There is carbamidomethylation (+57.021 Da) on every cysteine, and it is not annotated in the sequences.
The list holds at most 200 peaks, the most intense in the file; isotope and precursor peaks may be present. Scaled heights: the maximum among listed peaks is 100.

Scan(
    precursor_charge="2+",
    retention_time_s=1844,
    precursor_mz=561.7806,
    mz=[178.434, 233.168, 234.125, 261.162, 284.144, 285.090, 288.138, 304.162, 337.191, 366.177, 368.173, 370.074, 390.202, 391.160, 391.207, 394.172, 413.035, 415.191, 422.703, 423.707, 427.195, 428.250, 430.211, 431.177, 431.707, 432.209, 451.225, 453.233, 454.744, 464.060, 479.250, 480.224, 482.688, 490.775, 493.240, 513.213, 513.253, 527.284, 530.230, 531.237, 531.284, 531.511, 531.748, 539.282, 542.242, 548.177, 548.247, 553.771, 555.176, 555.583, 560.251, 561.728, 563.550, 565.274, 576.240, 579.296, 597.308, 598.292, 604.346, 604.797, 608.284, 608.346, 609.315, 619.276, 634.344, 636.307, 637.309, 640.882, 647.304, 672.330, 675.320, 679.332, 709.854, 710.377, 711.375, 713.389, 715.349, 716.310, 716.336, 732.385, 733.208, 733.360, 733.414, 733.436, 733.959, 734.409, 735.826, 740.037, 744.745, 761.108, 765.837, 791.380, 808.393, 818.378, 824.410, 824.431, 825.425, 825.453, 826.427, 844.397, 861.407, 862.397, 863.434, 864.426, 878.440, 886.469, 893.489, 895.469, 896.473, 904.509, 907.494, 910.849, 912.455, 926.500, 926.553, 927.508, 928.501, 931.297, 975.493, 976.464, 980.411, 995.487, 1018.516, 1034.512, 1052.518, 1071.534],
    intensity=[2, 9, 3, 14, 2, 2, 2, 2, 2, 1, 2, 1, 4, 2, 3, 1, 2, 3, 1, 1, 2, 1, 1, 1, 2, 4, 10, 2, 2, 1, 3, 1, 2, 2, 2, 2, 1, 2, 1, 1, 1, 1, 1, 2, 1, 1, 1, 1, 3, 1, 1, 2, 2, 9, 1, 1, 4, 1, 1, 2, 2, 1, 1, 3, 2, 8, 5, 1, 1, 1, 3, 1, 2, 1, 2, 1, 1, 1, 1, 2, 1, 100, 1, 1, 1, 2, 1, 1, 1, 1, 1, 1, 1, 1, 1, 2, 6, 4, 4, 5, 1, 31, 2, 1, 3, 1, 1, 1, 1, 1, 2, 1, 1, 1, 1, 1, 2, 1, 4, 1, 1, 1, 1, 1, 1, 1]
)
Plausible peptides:
#1 FLEPANFER	very strong, 99%
Modifications: none
Precursor error: -3.5 ppm
Share of listed intensity explained: 58%
Bond coverage: 7 of 8
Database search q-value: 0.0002
Source protein: GST / metaxin-like protein (CCNA_02396, A0A0H3CAC5)
Protein's organism: Caulobacter vibrioides
Fragment annotation: a2 233.168 | b2 261.162 | y2 304.162 | b3 390.202 | int NFE 391.160 | y7-H2O^2 422.703 | int PANF 430.211 | y7^2 431.707 | y3 451.225 | y8-H2O^2 479.250 | y4-NH3 548.247 | y4 565.274 | y5-NH3 619.276 | y5 636.307 | y5 M+1 637.309 | b6 672.330 | y6-H2O 715.349 | y6-NH3 716.336 | y6 733.360 | y7-H2O 844.397 | y7 862.397 | y8 975.493

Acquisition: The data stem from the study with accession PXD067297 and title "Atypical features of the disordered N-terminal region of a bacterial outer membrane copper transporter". Source species: Caulobacter vibrioides NA1000. Sample conditions: strain: NA1000; medium: PYE. Digestion enzyme: trypsin. The experiment used timsTOF Pro as its mass spectrometer.